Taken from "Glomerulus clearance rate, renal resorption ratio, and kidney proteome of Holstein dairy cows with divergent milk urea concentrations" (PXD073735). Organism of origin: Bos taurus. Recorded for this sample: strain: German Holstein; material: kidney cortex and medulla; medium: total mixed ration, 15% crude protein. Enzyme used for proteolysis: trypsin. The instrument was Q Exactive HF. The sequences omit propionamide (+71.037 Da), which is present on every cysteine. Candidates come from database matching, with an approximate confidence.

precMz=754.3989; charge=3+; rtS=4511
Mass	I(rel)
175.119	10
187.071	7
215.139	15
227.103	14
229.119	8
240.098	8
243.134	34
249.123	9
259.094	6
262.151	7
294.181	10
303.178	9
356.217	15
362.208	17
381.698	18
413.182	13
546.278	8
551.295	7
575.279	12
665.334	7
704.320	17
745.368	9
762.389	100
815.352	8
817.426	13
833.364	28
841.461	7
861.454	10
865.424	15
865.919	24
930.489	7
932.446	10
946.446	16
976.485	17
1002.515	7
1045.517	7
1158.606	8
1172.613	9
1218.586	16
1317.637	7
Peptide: IELLEKDPYALDVPNTAFGR
Match confidence: 99%
Mods: none
Elemental formula: C103H161N25O32
Precursor mass error: +0.4 ppm
Bond coverage: 10 of 19
Neutral mass: 2260.175 Da
Ions assigned: 175.119 y(1), 215.139 a(2), 229.119 int LD, 243.134 b(2), 356.217 b(3), 381.698 y(7)²⁺, 551.295 y(5), 665.334 y(6), 745.368 y(7)-NH3, 762.389 y(7), 841.461 b(7), 861.454 y(8), 976.485 y(9), 1172.613 b(10)
Probable second peptide in the scan: ADGSSLPEWVTDNAGTLHFSR, 3+, precursor 754.02. Ions: 187.071 b(2), 262.151 y(2), 546.278 y(4), 817.426 y(7), 1002.515 y(9), 1218.586 y(11)